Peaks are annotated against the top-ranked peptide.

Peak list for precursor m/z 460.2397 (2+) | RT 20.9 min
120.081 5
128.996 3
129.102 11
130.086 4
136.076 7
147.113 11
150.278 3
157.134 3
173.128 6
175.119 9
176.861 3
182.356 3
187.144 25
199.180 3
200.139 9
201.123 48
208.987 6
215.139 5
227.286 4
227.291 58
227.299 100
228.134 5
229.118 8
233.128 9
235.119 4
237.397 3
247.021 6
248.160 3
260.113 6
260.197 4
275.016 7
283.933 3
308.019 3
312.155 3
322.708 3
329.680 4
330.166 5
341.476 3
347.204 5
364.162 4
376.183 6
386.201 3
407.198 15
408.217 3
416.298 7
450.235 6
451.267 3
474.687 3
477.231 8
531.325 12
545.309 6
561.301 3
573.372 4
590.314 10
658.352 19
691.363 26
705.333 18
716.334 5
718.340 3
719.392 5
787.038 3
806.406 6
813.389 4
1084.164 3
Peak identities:
201.123,a2
691.363,y6
147.113,y1
129.102,y1-H2O
590.314,y5
229.118,b2
477.231,y4
376.183,y3
330.166,b3
130.086,y1-NH3
312.155,b3-H2O
Suggested sequence: DITLTNDK [0.99]
PTMs: none
Formula: C38H66N10O16
Calculated mass: 918.4658 Da
Mass error: -1.1 ppm
Bond coverage: 5 of 7
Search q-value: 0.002
Protein: Kinesin-1 heavy chain (KIF5B, P33176)
Taxon: Homo sapiens

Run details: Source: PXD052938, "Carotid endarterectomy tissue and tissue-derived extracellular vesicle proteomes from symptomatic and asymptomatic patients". The biological material was derived from Homo sapiens. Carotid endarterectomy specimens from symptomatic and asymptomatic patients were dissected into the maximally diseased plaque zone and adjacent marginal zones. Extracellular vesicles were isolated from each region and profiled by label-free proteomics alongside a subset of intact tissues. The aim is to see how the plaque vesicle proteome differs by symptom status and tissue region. Proteins were cut into peptides with trypsin. Mass spectrometer Orbitrap Exploris 480, fragmentation HCD.